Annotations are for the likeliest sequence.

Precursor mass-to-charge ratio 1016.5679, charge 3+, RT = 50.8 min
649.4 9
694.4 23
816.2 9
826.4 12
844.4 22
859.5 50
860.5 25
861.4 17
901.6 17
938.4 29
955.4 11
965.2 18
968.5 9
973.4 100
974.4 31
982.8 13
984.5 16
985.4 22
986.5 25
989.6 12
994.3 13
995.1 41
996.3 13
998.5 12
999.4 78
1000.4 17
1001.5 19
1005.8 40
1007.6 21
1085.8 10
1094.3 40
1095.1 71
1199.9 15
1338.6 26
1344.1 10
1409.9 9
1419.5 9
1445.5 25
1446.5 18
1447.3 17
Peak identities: 1095.1 (b18(2+)), 859.5 (y6), 1094.3 (y18(2+)), 860.5 (y6 isotope), 844.4 (b6-17), 901.6 (y14(2+)), 989.6 (b7), 1344.1 (y23(2+)), 649.4 (y4)
Candidate sequences:
* [+229.1629]-MSVTNVQEGAGLGQ[+0.9840]GGK[+229.1629]DPITATK[+229.1629]: 45%
* [+229.1629]-MSVTNVQEGAGLGQGGK[+229.1629]DPITATK[+229.1629] picked at isotope +1: 30%
The 1 Da shift has two readings: isotope or deamidation.

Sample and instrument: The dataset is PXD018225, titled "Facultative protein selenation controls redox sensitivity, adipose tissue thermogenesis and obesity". The sample derives from Mus musculus. Protein cleavage by trypsin. The instrument was LTQ Orbitrap Velos, and the fragmentation method was CID. Low-resolution MS/MS; allow 0.5 m/z on fragment masses.